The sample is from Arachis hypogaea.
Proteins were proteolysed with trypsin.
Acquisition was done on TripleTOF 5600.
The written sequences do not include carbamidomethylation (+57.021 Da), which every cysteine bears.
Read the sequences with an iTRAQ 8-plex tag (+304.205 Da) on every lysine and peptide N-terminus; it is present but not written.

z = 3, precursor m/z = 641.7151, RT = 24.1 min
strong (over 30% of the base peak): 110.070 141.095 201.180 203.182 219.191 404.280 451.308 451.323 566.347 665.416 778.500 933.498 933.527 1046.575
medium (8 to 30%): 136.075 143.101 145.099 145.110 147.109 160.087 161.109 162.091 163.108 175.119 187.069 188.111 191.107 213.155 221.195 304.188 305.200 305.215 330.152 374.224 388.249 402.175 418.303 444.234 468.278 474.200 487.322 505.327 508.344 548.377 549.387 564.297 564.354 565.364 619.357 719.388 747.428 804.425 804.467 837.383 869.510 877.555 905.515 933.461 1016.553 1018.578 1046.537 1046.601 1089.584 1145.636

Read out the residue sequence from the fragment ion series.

Charge 3+ and m/z 641.7151 put the neutral mass of the precursor at 1922.123 Da.

y ladder, starting at 19.018 for water plus a proton, read from the C-terminus:
y1 451.323: +432.305 = K(+304.21)
y2 566.347: +115.024 = D
y3 665.416: +99.069 = V
y4 778.500: +113.084 = L/I
y5 877.555: +99.055 = V
What is left from the last y ion to MH+: 1045.58 = a gap of unknown composition

b fragments, read from the N-terminus, starting with one proton (1.007):
b1 404.280: +403.273 = V with the terminal +304.21
b2 505.327: +101.047 = T
b4 747.428: +242.101 = possibly N + Q (order not shown)
b5 804.467: +57.039 = G
b6 933.498: +129.031 = E
b7 1046.575: +113.077 = L/I
b8 1145.636: +99.061 = V

What the steps support is VT<gap 242.101>GELVLVDK; they leave the rest open. L stands for leucine or isoleucine, which have the same mass.

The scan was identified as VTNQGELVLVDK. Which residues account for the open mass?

242.101: NQ, 242.102 by calculation
Calculated mass 1922.130 Da; observed 1922.123 Da.

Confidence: 99%
Fragment ions: 566.347 y2, 933.498 b6, 404.280 b1, 665.416 y3, 451.323 y1, 1046.575 b7, 778.500 y4, 305.215 tag ion, 747.428 b4, 804.467 b5, 1145.636 b8, 505.327 b2, 877.555 y5, 487.322 b2-H2O, 1018.578 a7